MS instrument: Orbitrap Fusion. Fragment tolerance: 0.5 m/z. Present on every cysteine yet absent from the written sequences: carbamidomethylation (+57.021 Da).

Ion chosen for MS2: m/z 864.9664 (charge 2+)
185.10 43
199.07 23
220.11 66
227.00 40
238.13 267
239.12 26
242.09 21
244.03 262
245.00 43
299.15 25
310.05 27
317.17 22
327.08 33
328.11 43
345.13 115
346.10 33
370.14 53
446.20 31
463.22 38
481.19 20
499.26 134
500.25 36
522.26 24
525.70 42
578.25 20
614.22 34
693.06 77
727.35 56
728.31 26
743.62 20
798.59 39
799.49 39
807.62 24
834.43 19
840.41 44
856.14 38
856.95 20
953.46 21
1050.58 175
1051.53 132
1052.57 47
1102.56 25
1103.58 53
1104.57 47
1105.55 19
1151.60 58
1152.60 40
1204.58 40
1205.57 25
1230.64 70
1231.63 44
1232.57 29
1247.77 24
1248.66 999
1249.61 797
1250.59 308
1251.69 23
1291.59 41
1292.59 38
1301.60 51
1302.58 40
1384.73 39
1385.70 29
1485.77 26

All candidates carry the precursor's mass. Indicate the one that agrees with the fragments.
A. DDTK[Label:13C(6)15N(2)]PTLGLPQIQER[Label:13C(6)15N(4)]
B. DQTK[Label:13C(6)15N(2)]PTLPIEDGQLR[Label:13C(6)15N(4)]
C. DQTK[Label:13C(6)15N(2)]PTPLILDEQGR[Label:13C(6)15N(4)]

The peptide is DQTK[Label:13C(6)15N(2)]PTPLILDEQGR[Label:13C(6)15N(4)] (C).

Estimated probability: 0.99
Peaks accounted for: 185.10 is y1; 242.09 is y2; 370.14 is y3; 499.26 is y4; 614.22 is y5; 727.35 is y6; 840.41 is y7; 953.46 is y8; 1050.58 is y9; 1151.60 is y10; 1248.66 is y11; 1384.73 is y12; 693.06 is y12(2+); 1485.77 is y13; 807.62 is y14(2+); 244.03 is b2; 345.13 is b3; 578.25 is b5; 227.00 is b2-NH3; 327.08 is b3-H2O; 328.11 is b3-NH3; 463.22 is b4-H2O; 317.17 is a3; 500.25 is y4+i; 728.31 is y6+i; 1051.53 is y9+i; 1152.60 is y10+i; 1249.61 is y11+i; 1385.70 is y12+i